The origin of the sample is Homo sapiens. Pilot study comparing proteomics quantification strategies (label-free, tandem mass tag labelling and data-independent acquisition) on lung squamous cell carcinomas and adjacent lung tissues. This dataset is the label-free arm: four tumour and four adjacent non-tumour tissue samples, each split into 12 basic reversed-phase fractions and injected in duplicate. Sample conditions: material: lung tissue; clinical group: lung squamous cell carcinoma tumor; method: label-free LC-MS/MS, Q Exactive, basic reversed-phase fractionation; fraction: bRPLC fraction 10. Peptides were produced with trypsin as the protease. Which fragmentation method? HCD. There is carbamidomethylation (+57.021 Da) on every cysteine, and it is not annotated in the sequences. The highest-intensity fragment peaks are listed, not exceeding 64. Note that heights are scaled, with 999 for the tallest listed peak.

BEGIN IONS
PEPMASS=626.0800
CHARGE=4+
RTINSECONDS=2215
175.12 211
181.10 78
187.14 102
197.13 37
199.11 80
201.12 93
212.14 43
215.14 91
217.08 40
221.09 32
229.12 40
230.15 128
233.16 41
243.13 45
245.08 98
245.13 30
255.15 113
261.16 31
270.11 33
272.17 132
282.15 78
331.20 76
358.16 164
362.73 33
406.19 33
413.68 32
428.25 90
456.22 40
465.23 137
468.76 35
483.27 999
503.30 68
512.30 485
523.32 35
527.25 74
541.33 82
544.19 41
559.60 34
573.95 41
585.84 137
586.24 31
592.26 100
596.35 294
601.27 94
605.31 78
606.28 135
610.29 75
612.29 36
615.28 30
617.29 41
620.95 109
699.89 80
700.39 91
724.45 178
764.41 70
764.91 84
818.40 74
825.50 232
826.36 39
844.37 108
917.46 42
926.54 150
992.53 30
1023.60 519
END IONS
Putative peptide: [+43.0058]-KDEKTDTLEDLFPTTKIPNPR
Posterior probability: 0.99
Calculated mass: 2500.2809 Da | Intensity explained: 81% | Protein's organism: Homo sapiens | Order not fixed by the main ion series: K1-L8, D10-L11, P18-N19
Fragment annotation: y1 175.12, int. PT-H2O 181.10, int. TL-CO 187.14, int. TL-H2O 197.13, int. PT 199.11, int. DL-CO 201.12, int. KT-H2O 212.14, int. TL 215.14, int. TD 217.08, int. DL 229.12, int. KT 230.15, int. LF-CO 233.16, int. LE 243.13, int. DE 245.08, int. FP 245.13, y2-NH3 255.15, int. LF 261.16, b2-NH3 270.11, y2 272.17, int. TTK 331.20, int. LED 358.16, y6++ 362.73, int. PTTK 428.25, y4 483.27, y9-H2O++ 503.30, y9++ 512.30, b4-NH3 527.25, int. PTTKI 541.33, b14+++ 559.60, y10++ 585.84, y5 596.35, b10-NH3++ 601.27, y12++ 699.89, y12++ iso1 700.39, y6 724.45, y13++ 764.41, y13++ iso1 764.91, y7 825.50, b7-NH3 844.37, y8 926.54, y9 1023.60